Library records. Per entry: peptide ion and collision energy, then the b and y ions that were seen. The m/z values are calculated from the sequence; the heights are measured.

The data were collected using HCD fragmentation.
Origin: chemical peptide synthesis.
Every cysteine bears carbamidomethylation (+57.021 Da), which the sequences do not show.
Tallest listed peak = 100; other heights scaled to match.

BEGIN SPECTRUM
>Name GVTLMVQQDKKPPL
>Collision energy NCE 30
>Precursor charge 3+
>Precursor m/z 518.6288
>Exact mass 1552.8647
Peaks
#1 mz[132.102]=13 y1
#2 mz[157.097]=24 b2
#3 mz[229.155]=24 y2
#4 mz[258.145]=16 b3
#5 mz[326.207]=58 y3
#6 mz[454.302]=6 y4
#7 mz[477.274]=10 y8++
#8 mz[526.809]=31 y9++
#9 mz[582.397]=4 y5
#10 mz[592.329]=100 y10++
#11 mz[648.871]=35 y11++
#12 mz[663.366]=2 b12++
#13 mz[697.424]=3 y6
#14 mz[699.395]=73 y12++
#15 mz[825.483]=6 y7
#16 mz[953.541]=5 y8
#17 mz[1052.610]=3 y9
END SPECTRUM

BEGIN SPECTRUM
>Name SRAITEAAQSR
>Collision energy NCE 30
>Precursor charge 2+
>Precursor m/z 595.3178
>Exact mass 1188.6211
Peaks
#1 mz[175.119]=45 y1
#2 mz[244.140]=47 b2
#3 mz[262.151]=10 y2
#4 mz[315.178]=14 b3
#5 mz[400.717]=11 b8++
#6 mz[428.262]=17 b4
#7 mz[461.247]=22 y4
#8 mz[532.284]=83 y5
#9 mz[551.802]=14 y10++
#10 mz[658.352]=56 b6
#11 mz[661.326]=27 y6
#12 mz[729.389]=39 b7
#13 mz[762.374]=83 y7
#14 mz[800.426]=43 b8
#15 mz[875.458]=37 y8
#16 mz[928.485]=38 b9
#17 mz[946.495]=100 y9
#18 mz[1015.517]=30 b10
END SPECTRUM

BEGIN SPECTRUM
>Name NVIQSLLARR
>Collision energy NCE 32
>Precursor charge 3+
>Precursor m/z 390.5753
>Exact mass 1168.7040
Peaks
#1 mz[175.119]=19 y1
#2 mz[214.119]=11 b2
#3 mz[258.174]=2 y4++
#4 mz[314.716]=4 y5++
#5 mz[327.203]=1 b3
#6 mz[358.232]=15 y6++
#7 mz[402.257]=3 y3
#8 mz[422.262]=51 y7++
#9 mz[478.804]=100 y8++
#10 mz[515.341]=5 y4
#11 mz[528.338]=8 y9++
#12 mz[628.425]=2 y5
#13 mz[715.457]=11 y6
#14 mz[843.516]=3 y7
END SPECTRUM

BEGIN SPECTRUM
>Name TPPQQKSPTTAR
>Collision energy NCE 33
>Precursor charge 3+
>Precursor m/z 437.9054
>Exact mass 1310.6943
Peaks
#1 mz[175.119]=13 y1
#2 mz[199.108]=30 b2
#3 mz[246.156]=5 y2
#4 mz[273.156]=36 y5++
#5 mz[296.160]=1 b3
#6 mz[316.672]=4 y6++
#7 mz[347.204]=19 y3
#8 mz[380.719]=2 y7++
#9 mz[384.206]=1 b7++
#10 mz[424.219]=3 b4
#11 mz[444.749]=2 y8++
#12 mz[448.251]=26 y4
#13 mz[508.778]=6 y9++
#14 mz[545.304]=97 y5
#15 mz[552.278]=4 b5
#16 mz[557.304]=100 y10++
#17 mz[569.299]=11 b11++
#18 mz[605.831]=32 y11++
#19 mz[632.336]=57 y6
#20 mz[680.373]=1 b6
#21 mz[760.431]=31 y7
#22 mz[888.490]=43 y8
#23 mz[1016.548]=4 y9
END SPECTRUM

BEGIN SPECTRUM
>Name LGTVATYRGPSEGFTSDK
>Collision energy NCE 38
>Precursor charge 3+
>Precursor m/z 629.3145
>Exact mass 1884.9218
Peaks
#1 mz[147.113]=61 y1
#2 mz[171.113]=43 b2
#3 mz[262.140]=53 y2
#4 mz[272.160]=40 b3
#5 mz[349.172]=63 y3
#6 mz[371.229]=1 b4
#7 mz[450.219]=43 y4
#8 mz[484.222]=1 y9++
#9 mz[590.783]=2 y11++
#10 mz[597.288]=7 y5
#11 mz[654.309]=25 y6
#12 mz[672.315]=16 y12++
#13 mz[722.839]=37 y13++
#14 mz[758.357]=100 y14++
#15 mz[783.352]=6 y7
#16 mz[807.892]=21 y15++
#17 mz[858.415]=11 y16++
#18 mz[870.384]=2 y8
#19 mz[886.926]=23 y17++
#20 mz[967.437]=13 y9
#21 mz[1024.458]=18 y10
#22 mz[1180.559]=3 y11
#23 mz[1343.623]=4 y12
#24 mz[1444.670]=6 y13
#25 mz[1515.707]=4 y14
END SPECTRUM

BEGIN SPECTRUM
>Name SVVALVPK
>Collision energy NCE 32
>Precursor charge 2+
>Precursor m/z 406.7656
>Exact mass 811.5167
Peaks
#1 mz[147.113]=5 y1
#2 mz[187.108]=29 b2
#3 mz[244.166]=100 y2
#4 mz[286.176]=4 b3
#5 mz[343.234]=8 y3
#6 mz[357.213]=1 b4
#7 mz[456.318]=6 y4
#8 mz[527.355]=16 y5
#9 mz[626.424]=22 y6
END SPECTRUM

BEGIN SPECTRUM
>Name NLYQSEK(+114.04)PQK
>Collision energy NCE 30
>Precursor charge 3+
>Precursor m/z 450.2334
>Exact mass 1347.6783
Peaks
#1 mz[147.113]=21 y1
#2 mz[186.616]=3 y3++
#3 mz[228.134]=18 b2
#4 mz[275.171]=8 y2
#5 mz[307.685]=6 y4++
#6 mz[372.224]=100 y3
#7 mz[391.198]=7 b3
#8 mz[415.722]=7 y6++
#9 mz[479.751]=9 y7++
#10 mz[561.283]=15 y8++
#11 mz[614.362]=20 y4
#12 mz[617.825]=4 y9++
#13 mz[743.405]=11 y5
#14 mz[830.437]=69 y6
#15 mz[958.495]=9 y7
END SPECTRUM

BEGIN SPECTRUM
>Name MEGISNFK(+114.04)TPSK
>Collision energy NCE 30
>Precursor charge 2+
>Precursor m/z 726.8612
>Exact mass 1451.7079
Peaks
#1 mz[147.113]=9 y1
#2 mz[234.145]=5 y2
#3 mz[261.090]=46 b2
#4 mz[318.112]=70 b3
#5 mz[331.198]=47 y3
#6 mz[411.229]=2 y6++
#7 mz[431.196]=5 b4
#8 mz[432.245]=32 y4
#9 mz[511.767]=6 y8++
#10 mz[518.228]=2 b5
#11 mz[596.820]=6 y10++
#12 mz[632.271]=1 b6
#13 mz[661.341]=3 y11++
#14 mz[674.383]=20 y5
#15 mz[779.339]=2 b7
#16 mz[821.452]=19 y6
#17 mz[935.495]=23 y7
#18 mz[1021.477]=2 b8
#19 mz[1022.527]=100 y8
#20 mz[1122.525]=4 b9
#21 mz[1135.611]=6 y9
#22 mz[1192.632]=33 y10
#23 mz[1321.675]=5 y11
END SPECTRUM

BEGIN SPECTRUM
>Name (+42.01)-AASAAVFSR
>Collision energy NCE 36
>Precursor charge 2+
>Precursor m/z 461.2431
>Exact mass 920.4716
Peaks
#1 mz[175.119]=60 y1
#2 mz[185.092]=48 b2
#3 mz[262.151]=10 y2
#4 mz[272.124]=12 b3
#5 mz[343.161]=17 b4
#6 mz[409.219]=48 y3
#7 mz[414.198]=12 b5
#8 mz[508.288]=53 y4
#9 mz[579.325]=100 y5
#10 mz[650.362]=62 y6
#11 mz[737.394]=48 y7
#12 mz[808.431]=11 y8
END SPECTRUM

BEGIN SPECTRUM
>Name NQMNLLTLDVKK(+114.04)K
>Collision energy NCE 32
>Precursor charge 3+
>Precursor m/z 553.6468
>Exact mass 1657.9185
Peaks
#1 mz[147.113]=33 y1
#2 mz[243.109]=46 b2
#3 mz[308.711]=22 y4++
#4 mz[374.149]=12 b3
#5 mz[389.251]=34 y2
#6 mz[422.766]=18 y6++
#7 mz[473.290]=46 y7++
#8 mz[517.346]=29 y3
#9 mz[529.832]=56 y8++
#10 mz[586.374]=23 y9++
#11 mz[616.414]=25 y4
#12 mz[643.396]=49 y10++
#13 mz[708.916]=62 y11++
#14 mz[731.441]=81 y5
#15 mz[844.525]=49 y6
#16 mz[945.573]=100 y7
#17 mz[1058.657]=41 y8
#18 mz[1171.741]=13 y9
END SPECTRUM

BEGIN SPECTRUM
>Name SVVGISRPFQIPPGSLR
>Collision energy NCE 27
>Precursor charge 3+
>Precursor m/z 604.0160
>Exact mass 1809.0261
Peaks
#1 mz[175.119]=1 y1
#2 mz[187.108]=38 b2
#3 mz[265.158]=1 y5++
#4 mz[286.176]=6 b3
#5 mz[313.685]=39 y6++
#6 mz[343.198]=5 b4
#7 mz[529.309]=15 y5
#8 mz[536.301]=4 b10++
#9 mz[592.843]=3 b11++
#10 mz[626.362]=42 y6
#11 mz[634.367]=4 y11++
#12 mz[677.883]=32 y12++
#13 mz[699.415]=1 b7
#14 mz[734.425]=13 y13++
#15 mz[739.446]=3 y7
#16 mz[762.936]=90 y14++
#17 mz[812.470]=100 y15++
#18 mz[1071.595]=5 b10
#19 mz[1184.679]=8 b11
END SPECTRUM

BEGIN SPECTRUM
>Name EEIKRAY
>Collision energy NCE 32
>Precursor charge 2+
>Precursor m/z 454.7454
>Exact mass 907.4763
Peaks
#1 mz[182.081]=17 y1
#2 mz[253.118]=5 y2
#3 mz[259.092]=25 b2
#4 mz[269.161]=3 y4++
#5 mz[325.703]=25 y5++
#6 mz[328.690]=6 b5++
#7 mz[364.208]=35 b6++
#8 mz[390.224]=3 y6++
#9 mz[409.219]=49 y3
#10 mz[537.314]=100 y4
#11 mz[650.398]=75 y5
#12 mz[727.410]=11 b6
#13 mz[779.441]=10 y6
END SPECTRUM

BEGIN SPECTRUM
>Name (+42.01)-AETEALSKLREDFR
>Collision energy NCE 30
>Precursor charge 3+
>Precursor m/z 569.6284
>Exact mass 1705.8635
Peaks
#1 mz[175.119]=3 y1
#2 mz[243.098]=19 b2
#3 mz[322.187]=100 y2
#4 mz[344.145]=9 b3
#5 mz[418.225]=2 y6++
#6 mz[437.214]=2 y3
#7 mz[473.188]=5 b4
#8 mz[482.272]=5 y7++
#9 mz[525.788]=24 y8++
#10 mz[544.225]=5 b5
#11 mz[566.257]=1 y4
#12 mz[582.330]=31 y9++
#13 mz[617.849]=82 y10++
#14 mz[682.370]=78 y11++
#15 mz[693.349]=27 b12++
#16 mz[732.894]=97 y12++
#17 mz[797.415]=36 y13++
END SPECTRUM